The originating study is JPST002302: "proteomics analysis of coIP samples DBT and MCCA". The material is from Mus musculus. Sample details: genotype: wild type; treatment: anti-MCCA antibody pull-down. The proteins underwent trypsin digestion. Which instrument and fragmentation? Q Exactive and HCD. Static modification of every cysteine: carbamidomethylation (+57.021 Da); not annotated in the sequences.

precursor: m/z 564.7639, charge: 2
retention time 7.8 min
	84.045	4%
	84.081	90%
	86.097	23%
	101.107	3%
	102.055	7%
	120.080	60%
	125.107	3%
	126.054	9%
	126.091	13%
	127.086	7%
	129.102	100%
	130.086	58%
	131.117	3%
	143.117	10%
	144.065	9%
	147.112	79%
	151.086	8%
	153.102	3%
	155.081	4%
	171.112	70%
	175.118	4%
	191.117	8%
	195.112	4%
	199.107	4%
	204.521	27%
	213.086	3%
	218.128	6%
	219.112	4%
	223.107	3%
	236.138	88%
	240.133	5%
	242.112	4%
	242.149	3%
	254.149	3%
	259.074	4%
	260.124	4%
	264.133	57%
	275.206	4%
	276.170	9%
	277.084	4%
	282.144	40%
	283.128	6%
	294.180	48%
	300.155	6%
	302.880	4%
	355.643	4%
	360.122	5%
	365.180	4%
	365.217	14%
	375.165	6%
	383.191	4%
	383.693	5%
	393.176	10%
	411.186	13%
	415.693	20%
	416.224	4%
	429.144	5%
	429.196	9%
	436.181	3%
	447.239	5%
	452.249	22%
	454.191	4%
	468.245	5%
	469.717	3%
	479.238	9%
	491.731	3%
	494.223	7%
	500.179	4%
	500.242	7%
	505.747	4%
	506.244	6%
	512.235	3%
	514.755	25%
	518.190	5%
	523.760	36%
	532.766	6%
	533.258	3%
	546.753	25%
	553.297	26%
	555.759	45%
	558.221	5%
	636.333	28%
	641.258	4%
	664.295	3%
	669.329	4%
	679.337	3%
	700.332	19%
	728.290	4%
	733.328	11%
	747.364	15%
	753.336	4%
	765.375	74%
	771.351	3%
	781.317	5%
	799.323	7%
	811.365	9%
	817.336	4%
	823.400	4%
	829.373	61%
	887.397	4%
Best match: EK[+42.0106]EM[+15.9949]TSAFK 55% / [+42.0106]-EKEM[+15.9949]TSAFK 45%
Positional isomers that this scan does not fully resolve.
Protein: Methylcrotonoyl-CoA carboxylase subunit alpha, mitochondrial (Mccc1, Q99MR8); Protein positions: 515-523; Taxon: Mus musculus
Fragment assignments (best match): 84.045 is immonium E-H2O, 84.081 is immonium K-NH3, 101.107 is immonium K, 102.055 is a1, 120.080 is immonium F, 126.091 is immonium K(ac)-NH3, 129.102 is y1-H2O, 130.086 is y1-NH3, 143.117 is immonium K(ac), 147.112 is y1, 242.112 is int TSA-H2O, 260.124 is int TSA, 276.170 is y2-H2O, 282.144 is b2-H2O, 283.128 is b2-NH3, 294.180 is y2, 300.155 is b2, 365.217 is y3, 411.186 is b3-H2O, 429.196 is b3, 452.249 is y4, 468.245 is y8-CH4SO²⁺, 491.731 is y8-NH3²⁺, 500.242 is y8²⁺, 512.235 is b4-CH4SO, 532.766 is prec-CH4SO²⁺, 553.297 is y5, 555.759 is prec-H2O²⁺, 558.221 is b4-H2O, 636.333 is y6-CH4SO, 700.332 is y6, 765.375 is y7-CH4SO, 771.351 is b7-CH4SO, 811.365 is y7-H2O, 817.336 is b7-H2O, 829.373 is y7